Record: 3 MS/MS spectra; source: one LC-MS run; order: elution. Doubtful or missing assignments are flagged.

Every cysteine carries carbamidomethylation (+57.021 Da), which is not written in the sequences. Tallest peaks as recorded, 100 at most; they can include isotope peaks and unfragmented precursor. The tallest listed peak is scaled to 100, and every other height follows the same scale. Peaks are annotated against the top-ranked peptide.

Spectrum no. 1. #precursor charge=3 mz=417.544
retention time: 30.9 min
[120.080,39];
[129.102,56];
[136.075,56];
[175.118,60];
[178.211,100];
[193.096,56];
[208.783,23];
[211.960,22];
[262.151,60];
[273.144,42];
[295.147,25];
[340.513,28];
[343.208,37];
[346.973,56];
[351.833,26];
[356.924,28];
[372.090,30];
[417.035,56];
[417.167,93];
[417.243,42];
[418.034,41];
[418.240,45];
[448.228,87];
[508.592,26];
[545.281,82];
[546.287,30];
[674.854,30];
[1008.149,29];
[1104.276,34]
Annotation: y(3) (448.228); y(4) (545.281); y(1) (175.118); y(2) (262.151); immonium Y (136.075); a(2) (193.096); y(4)^2 (273.144); y(4) M+1 (546.287)
Best hit: GYKLDEPWSR (probable, 90%)

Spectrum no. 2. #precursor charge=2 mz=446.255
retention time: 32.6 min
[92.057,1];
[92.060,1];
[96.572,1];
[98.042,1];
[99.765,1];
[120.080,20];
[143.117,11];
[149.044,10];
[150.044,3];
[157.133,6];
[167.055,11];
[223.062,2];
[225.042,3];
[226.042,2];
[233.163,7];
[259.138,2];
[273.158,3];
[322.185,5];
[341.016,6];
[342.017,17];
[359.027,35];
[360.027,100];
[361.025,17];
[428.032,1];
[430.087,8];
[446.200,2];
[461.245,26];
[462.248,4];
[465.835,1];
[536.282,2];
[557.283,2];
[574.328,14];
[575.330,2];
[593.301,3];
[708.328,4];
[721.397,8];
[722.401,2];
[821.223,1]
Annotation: y(4) (461.245); immonium F (120.080); y(5) (574.328); a(2) (143.117); y(6) (721.397); y(4) M+1 (462.248); y(6) M+1 (722.401); y(5) M+1 (575.330); y(2)-17 (259.138)
Best hit: GLFLGQTR (likely, 75%)

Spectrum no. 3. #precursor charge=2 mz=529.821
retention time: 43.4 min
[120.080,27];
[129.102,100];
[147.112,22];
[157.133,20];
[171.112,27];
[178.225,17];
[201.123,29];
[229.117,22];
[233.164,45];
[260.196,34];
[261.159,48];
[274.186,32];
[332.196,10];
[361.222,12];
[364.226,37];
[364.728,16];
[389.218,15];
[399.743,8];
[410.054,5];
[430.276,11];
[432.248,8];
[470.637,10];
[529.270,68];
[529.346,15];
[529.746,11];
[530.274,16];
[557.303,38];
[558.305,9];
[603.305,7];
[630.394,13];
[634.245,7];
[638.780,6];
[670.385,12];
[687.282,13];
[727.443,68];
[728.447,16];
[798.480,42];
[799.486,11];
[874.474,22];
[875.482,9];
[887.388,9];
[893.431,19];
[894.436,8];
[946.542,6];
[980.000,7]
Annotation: y(7) (727.443); b(2) (261.159); a(2) (233.164); y(8) (798.480); y(7)^2 (364.226); immonium F (120.080); y(7)^2 M+1 (364.728); y(7) M+1 (728.447); y(6) (630.394); y(4) (430.276); y(8) M+1 (799.486); b(3) (332.196); y(8)^2 (399.743)
Best hit: LFAPTVAALR (likely, 80%)
Probably mixed in: LAGFLPADVR, 2+, precursor 529.80. Ions: y(2) (274.186); b(4) (389.218); y(5) (557.303); y(6) (670.385); y(8) (874.474)

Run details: The material is from Mycolicibacterium smegmatis. Sample details: material: cells; genotype: wild type (untagged); time: stationary phase (24 h); medium: Middlebrook 7H9 with 0.2% glycerol and 0.05% Tween 80; extract: anti-FLAG immunoprecipitation eluate. Protein cleavage by trypsin. Setup: Orbitrap Fusion Lumos, HCD.